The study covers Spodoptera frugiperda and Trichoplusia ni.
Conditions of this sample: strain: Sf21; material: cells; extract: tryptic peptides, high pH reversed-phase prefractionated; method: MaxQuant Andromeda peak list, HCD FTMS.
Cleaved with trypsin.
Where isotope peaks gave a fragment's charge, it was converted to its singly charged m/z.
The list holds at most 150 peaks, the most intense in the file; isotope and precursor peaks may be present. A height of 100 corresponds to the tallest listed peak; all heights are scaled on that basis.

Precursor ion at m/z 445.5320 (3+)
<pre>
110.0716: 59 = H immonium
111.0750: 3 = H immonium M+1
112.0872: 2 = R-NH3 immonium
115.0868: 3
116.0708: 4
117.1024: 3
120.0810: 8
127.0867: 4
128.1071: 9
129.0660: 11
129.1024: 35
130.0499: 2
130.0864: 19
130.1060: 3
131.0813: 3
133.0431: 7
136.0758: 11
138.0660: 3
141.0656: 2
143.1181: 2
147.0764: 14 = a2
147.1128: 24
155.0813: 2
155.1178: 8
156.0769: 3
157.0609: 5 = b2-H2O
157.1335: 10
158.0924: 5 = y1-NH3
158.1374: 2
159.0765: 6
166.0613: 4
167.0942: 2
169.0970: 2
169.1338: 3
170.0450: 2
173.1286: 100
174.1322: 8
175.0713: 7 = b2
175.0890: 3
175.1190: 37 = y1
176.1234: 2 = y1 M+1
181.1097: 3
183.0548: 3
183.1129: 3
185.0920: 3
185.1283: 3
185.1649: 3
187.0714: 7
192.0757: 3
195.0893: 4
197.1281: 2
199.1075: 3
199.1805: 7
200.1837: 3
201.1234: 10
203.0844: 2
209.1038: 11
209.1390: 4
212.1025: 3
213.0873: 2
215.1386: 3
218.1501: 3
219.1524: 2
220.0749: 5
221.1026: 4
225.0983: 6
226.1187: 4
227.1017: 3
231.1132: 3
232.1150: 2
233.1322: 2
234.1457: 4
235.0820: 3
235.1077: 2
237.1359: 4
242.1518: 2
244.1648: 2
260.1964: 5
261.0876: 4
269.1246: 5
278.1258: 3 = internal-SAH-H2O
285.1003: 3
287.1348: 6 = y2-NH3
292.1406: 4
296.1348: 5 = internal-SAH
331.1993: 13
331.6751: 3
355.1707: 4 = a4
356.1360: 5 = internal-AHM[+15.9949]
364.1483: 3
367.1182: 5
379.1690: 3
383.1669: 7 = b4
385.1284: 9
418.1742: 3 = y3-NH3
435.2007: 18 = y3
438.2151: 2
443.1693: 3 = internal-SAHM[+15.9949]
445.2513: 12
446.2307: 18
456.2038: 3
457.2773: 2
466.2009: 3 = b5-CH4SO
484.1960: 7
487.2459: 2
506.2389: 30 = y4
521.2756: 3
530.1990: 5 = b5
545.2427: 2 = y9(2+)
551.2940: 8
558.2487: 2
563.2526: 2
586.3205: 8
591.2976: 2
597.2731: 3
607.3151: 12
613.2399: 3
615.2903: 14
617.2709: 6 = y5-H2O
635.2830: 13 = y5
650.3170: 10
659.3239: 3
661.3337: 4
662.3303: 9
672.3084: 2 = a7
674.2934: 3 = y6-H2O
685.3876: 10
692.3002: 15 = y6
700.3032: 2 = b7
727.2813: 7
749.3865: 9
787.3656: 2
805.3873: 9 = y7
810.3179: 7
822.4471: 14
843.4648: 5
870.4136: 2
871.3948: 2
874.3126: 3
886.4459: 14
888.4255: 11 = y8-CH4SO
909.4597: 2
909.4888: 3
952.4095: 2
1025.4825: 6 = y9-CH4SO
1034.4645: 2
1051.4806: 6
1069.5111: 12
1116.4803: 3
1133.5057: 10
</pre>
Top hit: SSAHM[+15.9949]LGEAMER
Reliability: 99%
Chemical formula: C52H87N17O20S2 | Calculated monoisotopic mass: 1333.5755 Da | Error: -1.0 ppm | Cleavages seen: 9 of 11 | Precursor neutral mass: 1333.574 Da | Residues the ladder does not order: M10-E11